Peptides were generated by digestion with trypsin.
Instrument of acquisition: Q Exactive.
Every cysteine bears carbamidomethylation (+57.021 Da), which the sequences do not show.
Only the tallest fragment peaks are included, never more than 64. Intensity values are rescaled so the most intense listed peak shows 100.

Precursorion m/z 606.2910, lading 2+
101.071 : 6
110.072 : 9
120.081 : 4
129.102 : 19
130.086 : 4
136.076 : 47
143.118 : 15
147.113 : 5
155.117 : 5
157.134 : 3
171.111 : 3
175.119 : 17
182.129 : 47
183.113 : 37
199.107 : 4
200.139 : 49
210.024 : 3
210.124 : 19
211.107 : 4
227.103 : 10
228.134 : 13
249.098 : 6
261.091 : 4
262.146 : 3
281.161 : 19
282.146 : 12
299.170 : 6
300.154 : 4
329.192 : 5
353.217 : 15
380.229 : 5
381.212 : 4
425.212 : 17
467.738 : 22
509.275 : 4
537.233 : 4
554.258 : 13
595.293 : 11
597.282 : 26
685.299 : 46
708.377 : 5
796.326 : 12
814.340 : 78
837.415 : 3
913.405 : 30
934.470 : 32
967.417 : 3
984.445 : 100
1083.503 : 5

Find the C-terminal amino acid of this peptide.
Arginine, R.

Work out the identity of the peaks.
984.45 [y8] | 200.14 [a2] | 597.28 [precursor-H2O++] | 210.12 [b2-H2O] | 175.12 [y1] | 228.13 [b2] | 595.29 [y5] | 101.07 [a1] | 1083.50 [y9] | 708.38 [y6] | 120.08 [imm. F] | 211.11 [b2-NH3] | 837.42 [y7] | 967.42 [y8-NH3] | 262.15 [y2]

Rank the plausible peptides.
QVM[Oxidation]ELAFDSR
Est. probability: 0.99
Other possibilities: none in contention

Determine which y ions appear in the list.
y1, y2, y5, y6, y7, y8 and y9.

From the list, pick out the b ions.
b2.